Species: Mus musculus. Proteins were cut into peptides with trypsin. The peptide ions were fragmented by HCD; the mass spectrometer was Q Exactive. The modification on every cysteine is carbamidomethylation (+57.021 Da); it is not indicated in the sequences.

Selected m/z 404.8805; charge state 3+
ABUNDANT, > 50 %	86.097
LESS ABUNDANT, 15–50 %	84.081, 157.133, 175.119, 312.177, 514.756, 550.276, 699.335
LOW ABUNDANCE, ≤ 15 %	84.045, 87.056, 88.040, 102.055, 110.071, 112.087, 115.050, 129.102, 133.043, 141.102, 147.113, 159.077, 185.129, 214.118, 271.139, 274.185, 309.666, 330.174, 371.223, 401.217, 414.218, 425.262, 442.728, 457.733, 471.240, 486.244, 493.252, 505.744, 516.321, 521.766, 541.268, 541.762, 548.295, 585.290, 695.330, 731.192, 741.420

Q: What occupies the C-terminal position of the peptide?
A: That is arginine (R).

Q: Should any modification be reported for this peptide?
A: Yes, report a diglycine remnant of ubiquitin on K4.

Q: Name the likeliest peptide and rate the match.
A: LASK(+114.04)NCIHR
Confidence: high, 99%

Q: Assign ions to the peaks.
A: L/I immonium at 86.10, N immonium at 87.06, H immonium at 110.07, R-NH3 immonium at 112.09, C(cam) immonium at 133.04, a2+ at 157.13, internal AS at 159.08, y1+ at 175.12, b2+ at 185.13, y2+ at 312.18, internal SK(+114.04) at 330.17, internal ASK(+114.04) at 401.22, y3+ at 425.26, y6++ at 471.24, y7++ at 514.76, y8-H2O++ at 541.27, y8-NH3++ at 541.76, y8++ at 550.28, y4+ at 585.29, y5+ at 699.34

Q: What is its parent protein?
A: Mast/stem cell growth factor receptor Kit (Kit, P05532), residues 785 to 793 (shared; other genes: 1).

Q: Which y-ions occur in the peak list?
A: y1, y2, y3, y4, y5, y6, y7 and y8.

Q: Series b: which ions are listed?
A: b2.

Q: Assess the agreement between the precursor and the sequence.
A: The deviation from the calculated m/z of 404.8804 is +0.3 ppm.